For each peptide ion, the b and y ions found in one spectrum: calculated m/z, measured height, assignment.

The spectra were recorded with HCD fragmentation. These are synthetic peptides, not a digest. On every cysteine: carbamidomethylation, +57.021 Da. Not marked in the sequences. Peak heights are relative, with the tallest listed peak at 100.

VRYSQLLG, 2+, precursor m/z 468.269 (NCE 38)
189.123(15) <y(2)>
256.177(6) <b(2)>
317.669(2) <b(5)^2>
419.240(3) <b(3)>
506.272(13) <b(4)>
634.331(100) <b(5)>
747.415(34) <b(6)>

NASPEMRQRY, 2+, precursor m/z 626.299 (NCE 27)
182.081(9) <y(1)>
186.087(100) <b(2)>
273.119(26) <b(3)>
338.182(7) <y(2)>
377.195(94) <y(5)^2>
466.241(24) <y(3)>
490.243(25) <y(7)^2>
499.215(11) <b(5)>
533.759(32) <y(8)^2>
535.762(79) <b(9)^2>
569.277(15) <y(9)^2>
753.382(25) <y(5)>
786.356(15) <b(7)>
914.415(10) <b(8)>
979.478(16) <y(7)>

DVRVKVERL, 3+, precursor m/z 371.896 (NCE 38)
132.102(16) <y(1)>
186.106(4) <b(3)^2>
215.103(11) <b(2)>
288.203(28) <y(2)>
371.204(77) <b(3)>
417.246(78) <y(3)>
450.293(13) <y(7)^2>
470.272(11) <b(4)>
499.827(6) <y(8)^2>
516.314(100) <y(4)>
598.367(18) <b(5)>
644.409(19) <y(5)>
743.477(9) <y(6)>

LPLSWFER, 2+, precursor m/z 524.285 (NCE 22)
175.119(4) <y(1)>
211.144(22) <b(2)>
324.228(16) <b(3)>
411.260(25) <b(4)>
419.216(4) <y(6)^2>
451.230(6) <y(3)>
467.743(100) <y(7)^2>
637.309(9) <y(4)>
724.341(22) <y(5)>
837.425(28) <y(6)>
873.451(3) <b(7)>
934.478(14) <y(7)>

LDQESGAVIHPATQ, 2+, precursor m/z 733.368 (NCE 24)
147.076(6) <y(1)>
229.118(19) <b(2)>
248.124(8) <y(2)>
357.177(43) <b(3)>
416.214(43) <y(4)>
486.219(37) <b(4)>
490.762(1) <y(10)^2>
553.273(39) <y(5)>
573.251(15) <b(5)>
609.809(1) <b(12)^2>
619.312(38) <y(12)^2>
630.273(5) <b(6)>
660.333(8) <b(13)^2>
666.357(36) <y(6)>
676.826(5) <y(13)^2>
701.310(18) <b(7)>
765.425(49) <y(7)>
800.378(17) <b(8)>
836.462(20) <y(8)>
893.484(66) <y(9)>
913.463(11) <b(9)>
980.516(100) <y(10)>
1050.521(18) <b(10)>
1109.559(43) <y(11)>
1218.611(6) <b(12)>
1237.617(6) <y(12)>
1319.659(4) <b(13)>
1352.644(7) <y(13)>